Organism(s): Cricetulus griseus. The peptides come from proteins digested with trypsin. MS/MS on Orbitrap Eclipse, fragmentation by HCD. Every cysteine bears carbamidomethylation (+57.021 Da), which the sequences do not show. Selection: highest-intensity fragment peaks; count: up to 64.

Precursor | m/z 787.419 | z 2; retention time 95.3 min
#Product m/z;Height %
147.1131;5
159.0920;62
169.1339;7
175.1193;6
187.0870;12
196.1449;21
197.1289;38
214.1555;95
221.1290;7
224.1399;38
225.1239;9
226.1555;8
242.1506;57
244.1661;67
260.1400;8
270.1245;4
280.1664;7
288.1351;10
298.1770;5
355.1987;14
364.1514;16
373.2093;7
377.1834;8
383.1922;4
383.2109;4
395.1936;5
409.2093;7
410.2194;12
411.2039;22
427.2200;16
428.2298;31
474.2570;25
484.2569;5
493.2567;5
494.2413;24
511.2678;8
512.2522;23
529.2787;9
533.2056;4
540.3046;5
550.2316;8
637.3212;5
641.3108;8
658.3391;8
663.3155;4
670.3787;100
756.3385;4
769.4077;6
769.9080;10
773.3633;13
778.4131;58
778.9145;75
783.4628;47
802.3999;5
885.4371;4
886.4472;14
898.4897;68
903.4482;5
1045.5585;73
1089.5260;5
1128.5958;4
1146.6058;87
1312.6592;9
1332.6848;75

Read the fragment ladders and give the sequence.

With m/z 787.419 and charge 2+, the precursor has a neutral mass of 1572.823 Da.

We read the y series from the C-terminus, starting from water plus a proton (19.018):
y1 147.1131: +128.0953 = K
y2 244.1661: +97.0530 = P
y3 373.2093: +129.0432 = E
y4 474.2570: +101.0477 = T
y6 670.3787: +196.1217 = a gap that fits P + V (order open)
y7 783.4628: +113.0841 = L/I
y8 898.4897: +115.0269 = D
y9 1045.5585: +147.0688 = F
y10 1146.6058: +101.0473 = T
y11 1332.6848: +186.0790 = W
What is left from the last y ion to MH+: 241.15 = a gap that fits L/I + Q (order open)

From the N-terminus, the b series, with one proton (1.007) as its origin:
b2 242.1506: +241.1433 = a gap that fits L/I + Q (order open)
b3 428.2298: +186.0792 = W
b4 529.2787: +101.0489 = T

What the steps support is <gap 241.1433>WTFDL<gap 196.1217>TEPK; they leave the rest open. I and L are not distinguished.

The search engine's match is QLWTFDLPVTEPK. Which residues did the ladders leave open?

241.1433: QL, 241.143 by calculation
196.1217: PV, 196.121 by calculation
Its calculated mass is 1572.819 Da, and the precursor gives 1572.823.

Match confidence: near certain, 99%
What each peak is: [(670.3787, "y6"), (214.1555, "a2"), (1146.6058, "y10"), (1332.6848, "y11"), (778.9145, "p-H2O++ isotope"), (1045.5585, "y9"), (898.4897, "y8"), (244.1661, "y2"), (159.0920, "immonium W"), (778.4131, "p-H2O++"), (242.1506, "b2"), (783.4628, "y7"), (197.1289, "int(PV)"), (224.1399, "b2-H2O"), (428.2298, "b3"), (474.2570, "y4"), (512.2522, "b4-NH3"), (411.2039, "b3-NH3"), (364.1514, "int(TFD)"), (427.2200, "int(PVTE)"), (886.4472, "b7-H2O"), (355.1987, "y3-H2O"), (773.3633, "b6-H2O"), (410.2194, "b3-H2O"), (288.1351, "int(WT)"), (1312.6592, "b11-H2O"), (225.1239, "b2-NH3"), (529.2787, "b4"), (260.1400, "int(WT-CO)"), (511.2678, "b4-H2O"), (658.3391, "b5-H2O"), (550.2316, "int(WTFD)"), (226.1555, "y2-H2O"), (373.2093, "y3"), (169.1339, "int(PV-CO)"), (280.1664, "int(PVT-H2O)"), (298.1770, "int(PVT)"), (147.1131, "y1"), (270.1245, "int(WT-H2O)"), (1128.5958, "y10-H2O")]